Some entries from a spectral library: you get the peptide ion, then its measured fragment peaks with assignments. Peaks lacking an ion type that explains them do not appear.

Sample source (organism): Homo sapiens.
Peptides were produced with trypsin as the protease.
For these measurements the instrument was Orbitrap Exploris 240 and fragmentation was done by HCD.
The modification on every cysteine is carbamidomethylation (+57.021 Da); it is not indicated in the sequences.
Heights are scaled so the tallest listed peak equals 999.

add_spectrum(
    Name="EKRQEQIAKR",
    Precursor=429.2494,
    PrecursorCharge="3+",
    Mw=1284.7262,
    peakList=[
    (101.071,110,"imm. Q"),
    (102.055,213,"a1"),
    (112.087,72,"imm. R-NH3"),
    (175.119,630,"y1"),
    (187.629,56,"y3 2+"),
    (200.139,61,"int AK"),
    (240.137,96,"b2-H2O"),
    (244.170,63,"y4 2+"),
    (286.187,48,"y2-NH3"),
    (299.688,122,"y5-NH3 2+"),
    (303.214,189,"y2"),
    (327.172,86,"b5-H2O 2+"),
    (357.224,95,"y3-NH3"),
    (374.251,999,"y3"),
    (386.236,122,"y9 3+"),
    (391.200,81,"b6-H2O 2+"),
    (396.236,53,"b3-H2O"),
    (400.209,44,"b6 2+"),
    (423.245,668,"prec-H2O 3+"),
    (487.335,597,"y4"),
    (506.288,96,"y8-NH3 2+"),
    (514.801,213,"y8 2+"),
    (524.294,76,"b4-H2O"),
    (578.849,97,"y9 2+"),
    (598.367,124,"y5-NH3"),
    (615.394,136,"y5"),
    (653.335,115,"b5-H2O"),
    (671.349,94,"b5"),
    (781.395,94,"b6-H2O"),
    (799.404,96,"b6")
]
)
How sure: firm

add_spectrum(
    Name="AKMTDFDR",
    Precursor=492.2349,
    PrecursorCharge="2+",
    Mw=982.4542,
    peakList=[
    (104.053,83,"imm. M"),
    (112.087,66,"imm. R-NH3"),
    (120.081,64,"imm. F"),
    (158.092,67,"y1-NH3"),
    (175.118,552,"y1"),
    (183.112,104,"b2-NH3"),
    (200.139,285,"b2"),
    (331.179,71,"b3"),
    (420.190,67,"y3-NH3"),
    (437.212,409,"y3"),
    (448.202,58,"y7-NH3 2+"),
    (456.714,62,"y7 2+"),
    (552.239,121,"y4"),
    (653.287,478,"y5"),
    (766.314,173,"y6-H2O"),
    (784.326,999,"y6")
]
)
How sure: firm

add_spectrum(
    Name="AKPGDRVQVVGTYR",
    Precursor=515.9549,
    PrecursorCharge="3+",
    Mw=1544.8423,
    peakList=[
    (101.071,23,"imm. Q"),
    (112.087,39,"imm. R-NH3"),
    (136.076,79,"imm. Y"),
    (158.092,36,"y1-NH3"),
    (175.119,174,"y1"),
    (183.112,41,"b2-NH3"),
    (200.139,104,"b2"),
    (258.145,26,"int VGT"),
    (321.156,34,"y2-NH3"),
    (426.208,18,"int PGDR"),
    (449.577,47,"y12 3+"),
    (496.250,50,"y4"),
    (539.311,72,"y9 2+"),
    (595.318,56,"y5"),
    (596.819,20,"y10 2+"),
    (625.336,98,"b6"),
    (664.849,24,"y12-H2O 2+"),
    (665.349,104,"y12-NH3 2+"),
    (673.860,999,"y12 2+"),
    (694.381,23,"y6"),
    (822.444,22,"y7"),
    (921.512,32,"y8")
]
)
How sure: firm